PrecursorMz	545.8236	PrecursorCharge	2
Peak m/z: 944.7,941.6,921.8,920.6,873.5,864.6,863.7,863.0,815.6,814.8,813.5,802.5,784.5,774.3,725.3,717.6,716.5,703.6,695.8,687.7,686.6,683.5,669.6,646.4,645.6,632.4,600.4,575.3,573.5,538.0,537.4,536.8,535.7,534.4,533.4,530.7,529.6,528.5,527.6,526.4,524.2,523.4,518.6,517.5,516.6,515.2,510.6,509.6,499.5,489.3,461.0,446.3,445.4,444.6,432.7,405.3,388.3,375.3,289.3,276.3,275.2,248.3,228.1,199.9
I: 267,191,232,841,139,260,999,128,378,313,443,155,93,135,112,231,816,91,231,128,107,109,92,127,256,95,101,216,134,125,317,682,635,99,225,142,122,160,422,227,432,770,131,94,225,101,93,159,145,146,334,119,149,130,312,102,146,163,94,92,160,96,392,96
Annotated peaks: y3 +AAK at 289.3, y4 +V at 388.3, y5 +K at 516.6, y6 +E at 645.6, y7 +A at 716.5, y8 +F at 863.7, y8²⁺ at 432.7, y9 +G at 920.6, y9²⁺ at 461.0, b2 +[Carbamidomethyl]-IG at 228.1, b3 +F at 375.3, b5 +AE at 575.3, b6 +K at 703.6, b7 +V at 802.5, b8 +A at 873.5, b9 +A at 944.7, y5-NH3 at 499.5, b7-H2O at 784.5, precursor-H2O²⁺ at 536.8, y5 isotope at 517.5, y6 isotope at 646.4, y7 isotope at 717.6, y8 isotope at 864.6, y9 isotope at 921.8
Best candidate: [Carbamidomethyl]-IGFAEKVAAK [0.65]
Measured neutral mass: 1089.633 Da

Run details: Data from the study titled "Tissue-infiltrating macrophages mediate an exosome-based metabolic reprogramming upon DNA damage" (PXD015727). Origin (species): Mus musculus. The sample: run type: fraction series; material: bone marrow-derived macrophage conditioned medium; medium: serum-free medium; time: 24 hours culture; extract: SDS-PAGE gel slices, in-gel trypsin digest. The digest was prepared with trypsin. Which instrument? LTQ Orbitrap. The fragment scans are low resolution (about ±0.5 m/z).